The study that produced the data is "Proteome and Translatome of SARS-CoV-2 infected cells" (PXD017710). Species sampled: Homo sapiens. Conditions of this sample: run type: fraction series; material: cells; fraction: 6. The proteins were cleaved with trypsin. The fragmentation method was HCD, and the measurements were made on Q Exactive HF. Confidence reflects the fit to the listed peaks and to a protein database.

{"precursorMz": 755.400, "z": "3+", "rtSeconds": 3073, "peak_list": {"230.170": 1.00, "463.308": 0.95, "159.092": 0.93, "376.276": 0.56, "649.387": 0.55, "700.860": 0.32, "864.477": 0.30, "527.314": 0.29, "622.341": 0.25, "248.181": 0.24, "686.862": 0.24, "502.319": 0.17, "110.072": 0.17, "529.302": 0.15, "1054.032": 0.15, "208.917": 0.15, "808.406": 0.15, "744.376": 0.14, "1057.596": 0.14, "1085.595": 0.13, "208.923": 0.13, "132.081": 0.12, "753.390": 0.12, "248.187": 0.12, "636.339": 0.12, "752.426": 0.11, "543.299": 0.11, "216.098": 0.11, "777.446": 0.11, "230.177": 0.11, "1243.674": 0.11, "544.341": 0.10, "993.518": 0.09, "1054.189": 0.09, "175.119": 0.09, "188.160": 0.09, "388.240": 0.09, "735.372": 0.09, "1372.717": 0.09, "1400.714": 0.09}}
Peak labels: [(376.28, "y_1"), (463.31, "y_2"), (649.39, "y_3"), (777.45, "y_4"), (864.48, "y_5"), (993.52, "y_6"), (388.24, "b_2"), (544.34, "b_3"), (1085.60, "b_9"), (543.30, "b_9²⁺"), (636.34, "b_10²⁺"), (1400.71, "b_11"), (700.86, "b_11²⁺"), (744.38, "b_12²⁺"), (808.41, "b_13²⁺"), (527.31, "b_3-NH3"), (752.43, "b_5-NH3"), (735.37, "b_12-H2O²⁺"), (1057.60, "a_9"), (1372.72, "a_11"), (216.10, "internal SQ"), (159.09, "imm W"), (230.17, "tag ion")]
Rank 1: [TMT6plex]-SARPQTGGTWESQWSK[TMT6plex] - 99%
Modifications: a TMT 6/10/11-plex tag on the N-terminus and a TMT 6/10/11-plex tag on K16 | Elemental formula: C94[13C]8H156N26[15N]2O30 | Calculated monoisotopic mass: 2263.1751 Da | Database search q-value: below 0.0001 | Taxon: Homo sapiens | Precursor neutral mass: 2263.178 Da